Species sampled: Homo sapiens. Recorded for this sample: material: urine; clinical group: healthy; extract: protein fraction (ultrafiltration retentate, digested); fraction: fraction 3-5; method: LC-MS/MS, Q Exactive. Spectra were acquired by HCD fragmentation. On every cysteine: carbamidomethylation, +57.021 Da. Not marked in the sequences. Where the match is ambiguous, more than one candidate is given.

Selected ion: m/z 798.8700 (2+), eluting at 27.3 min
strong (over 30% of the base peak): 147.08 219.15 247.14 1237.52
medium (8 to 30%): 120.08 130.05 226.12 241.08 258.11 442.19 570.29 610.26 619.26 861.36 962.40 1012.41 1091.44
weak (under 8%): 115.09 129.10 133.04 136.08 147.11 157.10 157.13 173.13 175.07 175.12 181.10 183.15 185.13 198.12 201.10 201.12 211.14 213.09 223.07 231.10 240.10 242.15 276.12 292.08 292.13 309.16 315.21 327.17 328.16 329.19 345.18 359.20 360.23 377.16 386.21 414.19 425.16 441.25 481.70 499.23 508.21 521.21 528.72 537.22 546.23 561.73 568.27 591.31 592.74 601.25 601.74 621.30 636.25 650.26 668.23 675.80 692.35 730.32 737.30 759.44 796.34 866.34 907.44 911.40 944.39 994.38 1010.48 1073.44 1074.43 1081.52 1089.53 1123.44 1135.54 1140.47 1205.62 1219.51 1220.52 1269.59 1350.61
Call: VFLPQTDKCMTEQ
Estimated probability: 0.99
Mods: only the fixed ones
Molecular formula: C68H109N17O23S2
Mass error: -4.3 ppm
From protein: Prostaglandin-H2 D-isomerase (PTGDS, P41222)
Position in protein: 178-190
Residues whose order the peaks leave open: V1-F2, T6-D7
Ions assigned: Imm-F = 120.08, y1-NH3 = 130.05, Imm-C(cam) = 133.04, y1 = 147.08, int LP-CO = 183.15, int PQ-CO = 198.12, int LP = 211.14, int TE-H2O = 213.09, a2 = 219.15, int PQ = 226.12, int TE = 231.10, b2 = 247.14, y2-H2O = 258.11, y2 = 276.12, int CM = 292.08, int PQT-H2O = 309.16, int PQT = 327.17, int TDK = 345.18, b3 = 360.23, y3 = 377.16, int PQTD = 442.19, y4 = 508.21, y9-H2O 2+ = 561.73, int PQTDK = 570.29, y10-H2O 2+ = 610.26, y10 2+ = 619.26, y5 = 668.23, y11 2+ = 675.80, int PQTDKC = 730.32, y6 = 796.34, y8-H2O = 994.38, y8 = 1012.41, b9 = 1089.53, y9-NH3 = 1123.44, y9 = 1140.47, y10-H2O = 1219.51, y10-H2O isotope = 1220.52, y10 = 1237.52, y11 = 1350.61